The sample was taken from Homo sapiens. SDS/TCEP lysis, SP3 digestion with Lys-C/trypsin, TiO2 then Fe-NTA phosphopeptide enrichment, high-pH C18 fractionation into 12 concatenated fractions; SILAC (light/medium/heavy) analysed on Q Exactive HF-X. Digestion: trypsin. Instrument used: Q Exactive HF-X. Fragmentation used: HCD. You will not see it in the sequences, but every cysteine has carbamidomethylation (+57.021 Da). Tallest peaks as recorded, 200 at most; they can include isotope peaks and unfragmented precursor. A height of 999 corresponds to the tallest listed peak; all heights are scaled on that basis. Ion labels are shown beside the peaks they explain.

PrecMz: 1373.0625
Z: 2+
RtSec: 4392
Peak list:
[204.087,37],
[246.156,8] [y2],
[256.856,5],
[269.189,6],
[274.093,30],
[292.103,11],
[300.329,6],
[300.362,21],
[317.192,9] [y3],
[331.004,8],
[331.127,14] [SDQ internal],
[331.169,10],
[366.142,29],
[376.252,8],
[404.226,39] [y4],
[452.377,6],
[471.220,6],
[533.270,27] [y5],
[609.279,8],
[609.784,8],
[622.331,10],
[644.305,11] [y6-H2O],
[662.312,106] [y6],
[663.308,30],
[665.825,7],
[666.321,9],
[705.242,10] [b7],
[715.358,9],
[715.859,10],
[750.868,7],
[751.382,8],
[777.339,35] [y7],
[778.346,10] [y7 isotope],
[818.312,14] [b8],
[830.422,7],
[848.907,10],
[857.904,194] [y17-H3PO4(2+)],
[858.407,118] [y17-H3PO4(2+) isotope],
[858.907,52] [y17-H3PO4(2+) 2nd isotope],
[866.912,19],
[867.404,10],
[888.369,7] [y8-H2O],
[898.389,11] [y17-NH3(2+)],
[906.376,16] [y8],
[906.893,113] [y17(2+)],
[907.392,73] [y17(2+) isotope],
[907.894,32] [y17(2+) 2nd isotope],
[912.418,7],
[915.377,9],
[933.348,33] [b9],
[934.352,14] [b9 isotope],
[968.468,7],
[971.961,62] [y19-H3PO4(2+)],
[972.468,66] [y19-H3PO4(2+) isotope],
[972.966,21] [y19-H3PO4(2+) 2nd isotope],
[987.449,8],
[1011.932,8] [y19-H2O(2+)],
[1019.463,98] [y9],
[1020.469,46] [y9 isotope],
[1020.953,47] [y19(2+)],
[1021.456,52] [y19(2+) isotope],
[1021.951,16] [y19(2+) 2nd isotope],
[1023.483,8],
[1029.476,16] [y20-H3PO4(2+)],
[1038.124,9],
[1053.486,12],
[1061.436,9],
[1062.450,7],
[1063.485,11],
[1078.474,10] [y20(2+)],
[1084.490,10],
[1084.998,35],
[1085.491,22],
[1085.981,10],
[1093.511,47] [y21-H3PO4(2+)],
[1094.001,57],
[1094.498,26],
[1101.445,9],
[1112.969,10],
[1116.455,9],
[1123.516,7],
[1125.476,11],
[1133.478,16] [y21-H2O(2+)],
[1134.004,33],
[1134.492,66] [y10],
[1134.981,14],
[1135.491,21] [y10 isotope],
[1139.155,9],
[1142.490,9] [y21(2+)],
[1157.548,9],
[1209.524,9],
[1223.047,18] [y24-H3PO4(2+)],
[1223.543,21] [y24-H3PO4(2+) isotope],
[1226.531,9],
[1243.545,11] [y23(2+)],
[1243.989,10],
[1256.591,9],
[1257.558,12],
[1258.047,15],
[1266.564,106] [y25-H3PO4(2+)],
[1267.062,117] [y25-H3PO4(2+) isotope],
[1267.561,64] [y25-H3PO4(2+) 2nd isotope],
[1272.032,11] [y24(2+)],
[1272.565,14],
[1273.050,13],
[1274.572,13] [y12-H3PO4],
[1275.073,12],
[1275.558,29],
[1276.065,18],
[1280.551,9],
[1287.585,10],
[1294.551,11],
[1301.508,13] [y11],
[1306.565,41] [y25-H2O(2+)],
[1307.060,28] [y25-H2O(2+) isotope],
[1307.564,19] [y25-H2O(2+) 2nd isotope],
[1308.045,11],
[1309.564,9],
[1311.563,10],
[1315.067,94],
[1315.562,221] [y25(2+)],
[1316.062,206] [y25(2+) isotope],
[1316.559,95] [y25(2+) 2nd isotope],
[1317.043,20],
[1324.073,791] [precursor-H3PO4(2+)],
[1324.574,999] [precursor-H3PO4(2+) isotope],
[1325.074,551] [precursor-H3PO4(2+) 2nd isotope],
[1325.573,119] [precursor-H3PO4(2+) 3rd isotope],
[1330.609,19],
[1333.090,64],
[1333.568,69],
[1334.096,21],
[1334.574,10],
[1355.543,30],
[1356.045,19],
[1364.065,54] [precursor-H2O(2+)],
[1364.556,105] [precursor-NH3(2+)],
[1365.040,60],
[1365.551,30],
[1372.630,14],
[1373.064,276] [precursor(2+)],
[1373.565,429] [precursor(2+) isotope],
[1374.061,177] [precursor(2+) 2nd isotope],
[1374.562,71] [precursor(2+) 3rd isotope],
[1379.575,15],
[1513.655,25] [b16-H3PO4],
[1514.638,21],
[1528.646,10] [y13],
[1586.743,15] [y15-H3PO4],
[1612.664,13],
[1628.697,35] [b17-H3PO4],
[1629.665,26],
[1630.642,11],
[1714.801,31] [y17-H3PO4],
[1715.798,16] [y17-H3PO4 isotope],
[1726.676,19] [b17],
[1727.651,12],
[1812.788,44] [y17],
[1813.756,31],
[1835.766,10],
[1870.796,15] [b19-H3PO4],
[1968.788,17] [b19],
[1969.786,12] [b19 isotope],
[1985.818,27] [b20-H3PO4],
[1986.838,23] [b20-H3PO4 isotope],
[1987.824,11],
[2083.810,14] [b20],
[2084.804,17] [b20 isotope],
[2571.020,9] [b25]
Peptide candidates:
1. DSGSDQDLDGAGVRAS[+79.9663]DLEDEESAAR: almost certain
PTMs: phosphorylation on S16; Precursor mass error: +2.1 ppm; Bond coverage: 20 of 25; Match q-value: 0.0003; Protein match: Zinc finger CCCH domain-containing protein 18 (ZC3H18, Q86VM9); Protein positions: 31-56; Protein's organism: Homo sapiens